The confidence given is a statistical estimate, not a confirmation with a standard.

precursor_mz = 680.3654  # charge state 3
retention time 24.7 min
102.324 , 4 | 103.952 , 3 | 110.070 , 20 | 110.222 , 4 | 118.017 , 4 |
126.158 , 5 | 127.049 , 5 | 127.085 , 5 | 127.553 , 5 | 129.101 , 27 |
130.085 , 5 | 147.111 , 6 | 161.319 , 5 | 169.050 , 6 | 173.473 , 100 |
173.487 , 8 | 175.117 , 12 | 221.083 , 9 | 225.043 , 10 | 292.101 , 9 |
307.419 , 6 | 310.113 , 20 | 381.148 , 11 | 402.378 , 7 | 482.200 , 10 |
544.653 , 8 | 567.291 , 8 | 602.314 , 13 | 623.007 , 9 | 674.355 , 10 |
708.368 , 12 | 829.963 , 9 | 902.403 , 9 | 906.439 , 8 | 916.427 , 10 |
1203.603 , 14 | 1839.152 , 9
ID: GDHATILKPLANTHANTHK
Probability: 90%
Formula: C88H143N29O27
Error: +1.7 ppm
Explained intensity: 41%
Precursor neutral mass: 2038.074 Da
Stretches of unproven order: G1-D2, P9-H18
Assignments: 129.101 y1-H2O, 310.113 b3, 110.070 H immonium, 1203.603 y11, 602.314 y11^2, 708.368 b7, 381.148 b4, 482.200 b5, 674.355 parent-H2O^3, 829.963 y15^2, 623.007 y17^3, 292.101 b3-H2O, 147.111 y1, 130.085 y1-NH3

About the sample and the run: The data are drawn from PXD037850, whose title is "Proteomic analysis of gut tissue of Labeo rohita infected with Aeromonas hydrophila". The sample was prepared from Labeo rohita. The digestion used trypsin. The instrument in this experiment was Orbitrap Fusion; ions were fragmented by HCD.